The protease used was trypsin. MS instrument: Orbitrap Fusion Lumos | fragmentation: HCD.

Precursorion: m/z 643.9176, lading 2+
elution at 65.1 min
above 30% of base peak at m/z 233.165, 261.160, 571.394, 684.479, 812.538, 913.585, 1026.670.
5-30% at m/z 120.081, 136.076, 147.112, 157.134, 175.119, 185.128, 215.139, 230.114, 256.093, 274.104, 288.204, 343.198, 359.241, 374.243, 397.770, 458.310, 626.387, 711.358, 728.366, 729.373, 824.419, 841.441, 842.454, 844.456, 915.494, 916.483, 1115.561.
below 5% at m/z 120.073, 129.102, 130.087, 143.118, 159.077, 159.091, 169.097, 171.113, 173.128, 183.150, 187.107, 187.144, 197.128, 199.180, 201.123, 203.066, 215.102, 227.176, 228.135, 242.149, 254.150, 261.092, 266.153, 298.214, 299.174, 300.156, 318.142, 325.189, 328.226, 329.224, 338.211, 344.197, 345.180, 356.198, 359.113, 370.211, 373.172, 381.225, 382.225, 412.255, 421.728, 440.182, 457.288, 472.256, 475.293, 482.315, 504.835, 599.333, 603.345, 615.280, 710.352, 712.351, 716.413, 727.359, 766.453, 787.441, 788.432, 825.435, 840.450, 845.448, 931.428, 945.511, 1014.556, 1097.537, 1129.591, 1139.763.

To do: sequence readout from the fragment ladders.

Precursor (2+) at m/z 643.9176: neutral mass 1285.821 Da.

y ions in order from the C-terminus, measured from water plus a proton (19.018):
y1 175.119: +156.101 = R
y2 288.204: +113.085 = L/I
y3 359.241: +71.037 = A
y4 458.310: +99.069 = V
y5 571.394: +113.084 = L/I
y6 684.479: +113.085 = L/I
y7 812.538: +128.059 = Q
y8 913.585: +101.047 = T
y9 1026.670: +113.085 = L/I
y10 1139.763: +113.093 = L/I
From the final y ion to the full peptide (MH+): 147.06 = F

Beginning at a proton (1.007), read the b ions from the N-terminus:
b2 261.160: +260.153 = a gap that fits F + L/I (order open)
b3 374.243: +113.083 = L/I
b4 475.293: +101.050 = T
b5 603.345: +128.052 = Q

So the match is FLITQILVALR, and its mass works out to 1285.812 Da. The mass differences alone cannot distinguish L from I.

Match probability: 0.90
Fragment ions: 120.08 (imm(F)), 143.12 (int VA-CO), 157.13 (int AL-CO), 171.11 (int VA), 175.12 (y1+), 185.13 (int AL), 187.14 (int IT-CO), 197.13 (int IT-H2O), 199.18 (int LI-CO), 215.14 (int IT), 227.18 (int LI), 230.11 (int TQ), 233.17 (a2+), 242.15 (int QI), 261.16 (b2+), 288.20 (y2+), 325.19 (int ITQ-H2O), 328.23 (int LIT), 343.20 (int ITQ), 359.24 (y3+), 374.24 (b3+), 458.31 (y4+), 475.29 (b4+), 504.84 (y9-H2O++), 571.39 (y5+), 603.35 (b5+), 684.48 (y6+), 812.54 (y7+), 913.59 (y8+), 1026.67 (y9+), 1139.76 (y10+)